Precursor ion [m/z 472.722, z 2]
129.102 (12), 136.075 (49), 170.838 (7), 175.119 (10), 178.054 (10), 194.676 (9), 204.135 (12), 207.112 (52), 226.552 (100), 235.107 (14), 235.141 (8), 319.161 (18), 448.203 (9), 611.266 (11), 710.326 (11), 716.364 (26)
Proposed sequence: AYVYEN[+0.9840]GK
Probability correct: 0.99
Mods: deamidation on N6
Chemical formula: C43H61N9O15
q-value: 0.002
Precursor neutral mass: 943.429 Da
Explained peaks: 129.102 (y1-H2O), 136.075 (imm. Y), 204.135 (y2), 207.112 (a2), 235.107 (b2), 319.161 (y3), 448.203 (y4), 611.266 (y5)

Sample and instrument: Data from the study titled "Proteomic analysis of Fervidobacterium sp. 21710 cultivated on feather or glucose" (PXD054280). Recorded for this sample: organism: Fervidobacterium sp; strain: DSM 21710; genome: CP126500. Peptides were produced with trypsin as the protease. Spectra were acquired on Orbitrap Exploris 480.